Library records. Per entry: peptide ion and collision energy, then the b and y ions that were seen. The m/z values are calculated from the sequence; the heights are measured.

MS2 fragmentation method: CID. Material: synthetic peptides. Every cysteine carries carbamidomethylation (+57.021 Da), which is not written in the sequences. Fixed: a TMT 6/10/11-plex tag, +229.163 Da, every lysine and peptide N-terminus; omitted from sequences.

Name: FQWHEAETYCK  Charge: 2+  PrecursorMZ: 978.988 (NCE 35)
376.276:26% (y1)
377.239:31% (b1)
500.752:1% (y6++)
505.297:49% (b2)
536.306:24% (y2)
579.282:1% (b7++)
629.806:3% (b8++)
633.803:4% (y8++)
691.377:48% (b3)
699.370:27% (y3)
726.843:7% (y9++)
800.417:96% (y4)
828.435:43% (b4)
929.460:64% (y5)
957.478:100% (b5)
1000.497:75% (y6)
1028.515:25% (b6)
1129.540:57% (y7)
1157.558:33% (b7)
1258.605:7% (b8)
1266.599:72% (y8)
1421.669:7% (b9)
1452.678:26% (y9)
1580.736:13% (y10)
1581.699:12% (b10)

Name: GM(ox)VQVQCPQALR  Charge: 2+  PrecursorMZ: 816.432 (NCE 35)
584.352:100% (y5)
872.441:100% (y7)
971.509:100% (y8)
1048.512:100% (b7)
1099.568:100% (y9)

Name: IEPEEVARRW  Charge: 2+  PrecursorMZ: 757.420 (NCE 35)
343.254:9% (b1)
344.206:1% (y5++)
361.198:4% (y2)
472.297:32% (b2)
473.249:5% (y7++)
521.775:9% (y8++)
569.350:6% (b3)
577.324:8% (b8++)
586.296:8% (y9++)
588.336:1% (y4)
655.375:100% (b9++)
687.405:8% (y5)
698.392:14% (b4)
816.448:8% (y6)
827.435:12% (b5)
926.503:4% (b6)
997.540:4% (b7)
1042.543:21% (y8)
1153.641:9% (b8)
1171.585:4% (y9)

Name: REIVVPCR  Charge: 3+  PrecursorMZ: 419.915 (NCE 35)
175.119:9% (y1)
193.639:6% (b1++)
216.605:3% (y3++)
258.161:19% (b2++)
266.139:2% (y4++)
314.703:9% (b3++)
315.673:3% (y5++)
335.150:5% (y2)
364.237:21% (b4++)
372.215:43% (y6++)
386.271:8% (b1)
413.771:100% (b5++)
432.202:33% (y3)
436.737:1% (y7++)
462.297:7% (b6++)
515.314:2% (b2)
531.271:15% (y4)
542.313:22% (b7++)
628.398:2% (b3)
630.339:6% (y5)
727.466:4% (b4)
743.423:6% (y6)
826.535:4% (b5)
872.466:1% (y7)

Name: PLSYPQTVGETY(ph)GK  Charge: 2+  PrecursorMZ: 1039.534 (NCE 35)
376.276:8% (y1)
433.297:8% (y2)
440.307:24% (b2)
527.339:38% (b3)
676.327:6% (y3)
690.402:67% (b4)
776.368:2% (y11++)
777.375:21% (y4)
787.455:4% (b5)
876.426:2% (y13++)
906.417:2% (y5)
915.514:19% (b6)
963.439:66% (y6)
1016.561:23% (b7)
1062.507:17% (y7)
1115.630:35% (b8)
1163.555:15% (y8)
1172.651:4% (b9)
1291.613:10% (y9)
1301.694:17% (b10)
1388.666:100% (y10)
1402.742:7% (b11)
1551.729:12% (y11)
1638.761:15% (y12)
1645.771:3% (b12)
1702.793:4% (b13)
1751.845:2% (y13)

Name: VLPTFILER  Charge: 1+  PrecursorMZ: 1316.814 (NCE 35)
442.323:19% (b2)
530.330:1% (y4)
539.375:1% (b3)
640.423:10% (b4)
677.398:3% (y5)
787.492:30% (b5)
875.499:11% (y7)
900.576:43% (b6)
988.583:6% (y8)
1013.660:41% (b7)
1142.702:100% (b8)

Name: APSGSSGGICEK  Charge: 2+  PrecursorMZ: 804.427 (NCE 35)
301.207:31% (b1)
376.276:10% (y1)
398.260:2% (b2)
446.742:1% (y6++)
485.292:2% (b3)
505.318:8% (y2)
533.774:2% (y8++)
542.314:4% (b4)
562.284:6% (y9++)
605.800:2% (y10++)
629.346:4% (b5)
654.327:62% (y11++)
665.349:18% (y3)
716.378:4% (b6)
773.399:5% (b7)
778.433:4% (y4)
830.421:4% (b8)
835.455:5% (y5)
892.476:10% (y6)
943.505:6% (b9)
979.508:13% (y7)
1066.540:11% (y8)
1103.535:2% (b10)
1123.562:7% (y9)
1210.594:4% (y10)
1232.578:7% (b11)
1307.646:100% (y11)

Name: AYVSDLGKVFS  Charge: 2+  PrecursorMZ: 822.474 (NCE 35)
301.207:16% (b1)
464.271:25% (b2)
541.308:3% (y8++)
563.339:22% (b3)
646.884:85% (b8++)
650.371:9% (b4)
672.374:1% (y10++)
696.419:100% (b9++)
709.445:6% (y4)
765.398:78% (b5)
766.466:47% (y5)
769.953:98% (b10++)
878.482:12% (b6)
879.550:66% (y6)
935.504:6% (b7)
994.577:11% (y7)
1081.609:31% (y8)
1180.677:16% (y9)
1343.741:15% (y10)